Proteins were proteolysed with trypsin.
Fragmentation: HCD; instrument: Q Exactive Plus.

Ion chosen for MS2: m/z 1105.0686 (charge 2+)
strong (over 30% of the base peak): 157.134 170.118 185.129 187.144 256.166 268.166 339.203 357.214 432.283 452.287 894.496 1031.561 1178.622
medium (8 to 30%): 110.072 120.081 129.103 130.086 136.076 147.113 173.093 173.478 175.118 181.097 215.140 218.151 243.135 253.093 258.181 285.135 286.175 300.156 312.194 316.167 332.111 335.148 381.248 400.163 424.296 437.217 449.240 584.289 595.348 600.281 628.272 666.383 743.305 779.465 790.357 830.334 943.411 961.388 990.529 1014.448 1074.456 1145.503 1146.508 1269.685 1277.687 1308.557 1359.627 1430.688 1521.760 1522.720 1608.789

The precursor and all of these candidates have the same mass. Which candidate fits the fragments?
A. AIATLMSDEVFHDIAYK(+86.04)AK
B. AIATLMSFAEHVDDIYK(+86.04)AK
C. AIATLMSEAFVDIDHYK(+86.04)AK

AIATLMSDEVFHDIAYK(+86.04)AK, candidate A.

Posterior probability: 90%
Fragment annotation: 110.07: immonium H | 120.08: immonium F | 129.10: y1-H2O+ | 130.09: y1-NH3+ | 136.08: immonium Y | 147.11: y1+ | 157.13: a2+ | 173.09: int. AT | 185.13: b2+ | 187.14: int. TL-CO | 215.14: int. TL | 218.15: y2+ | 253.09: int. HD | 256.17: b3+ | 258.18: int. K(+86.04)A-CO | 285.14: int. FH | 286.18: int. K(+86.04)A | 300.16: int. DIA | 332.11: int. SDE | 339.20: b4-H2O+ | 357.21: b4+ | 400.16: int. FHD | 432.28: y3+ | 437.22: int. HDIA | 449.24: int. AYK(+86.04) | 452.29: b5-H2O+ | 595.35: y4+ | 666.38: y5+ | 779.47: y6+ | 894.50: y7+ | 1031.56: y8+ | 1178.62: y9+ | 1277.69: y10+ | 1521.76: y12+ | 1608.79: y13+